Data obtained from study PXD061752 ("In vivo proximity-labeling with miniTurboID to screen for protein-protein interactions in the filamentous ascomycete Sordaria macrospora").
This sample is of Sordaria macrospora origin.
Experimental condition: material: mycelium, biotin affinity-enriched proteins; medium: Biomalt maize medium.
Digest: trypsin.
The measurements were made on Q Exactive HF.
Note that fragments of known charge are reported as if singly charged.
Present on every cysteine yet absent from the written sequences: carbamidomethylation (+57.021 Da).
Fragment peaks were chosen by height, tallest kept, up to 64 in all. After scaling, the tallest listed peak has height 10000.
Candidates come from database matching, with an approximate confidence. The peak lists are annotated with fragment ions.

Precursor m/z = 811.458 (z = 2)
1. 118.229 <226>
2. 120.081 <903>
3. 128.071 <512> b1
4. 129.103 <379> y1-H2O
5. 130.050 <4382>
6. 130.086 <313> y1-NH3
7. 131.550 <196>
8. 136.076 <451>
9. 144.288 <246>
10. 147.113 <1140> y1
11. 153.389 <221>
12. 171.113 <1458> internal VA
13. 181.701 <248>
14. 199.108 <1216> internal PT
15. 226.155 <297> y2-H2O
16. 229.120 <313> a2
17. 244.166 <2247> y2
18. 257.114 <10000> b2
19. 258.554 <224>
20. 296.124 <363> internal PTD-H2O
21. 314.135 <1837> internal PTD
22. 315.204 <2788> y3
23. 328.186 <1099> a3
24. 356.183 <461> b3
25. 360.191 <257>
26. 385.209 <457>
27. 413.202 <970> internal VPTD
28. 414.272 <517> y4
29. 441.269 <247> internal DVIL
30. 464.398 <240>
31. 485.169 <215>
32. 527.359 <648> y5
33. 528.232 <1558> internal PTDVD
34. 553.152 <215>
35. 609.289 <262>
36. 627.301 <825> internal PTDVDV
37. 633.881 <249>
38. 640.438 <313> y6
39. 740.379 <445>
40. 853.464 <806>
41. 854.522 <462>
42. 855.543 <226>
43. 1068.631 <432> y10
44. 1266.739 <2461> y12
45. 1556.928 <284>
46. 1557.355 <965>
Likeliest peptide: (fo)-VEVPTDVDVILVAPK [fairly confident]
Modifications: formylation on the N-terminus
Intensity explained: 73%
Bonds covered: 10 of 14
Species: Sordaria macrospora
Precursor neutral mass: 1620.901 Da
Order not shown by the fragments: P4-T5, D6-V9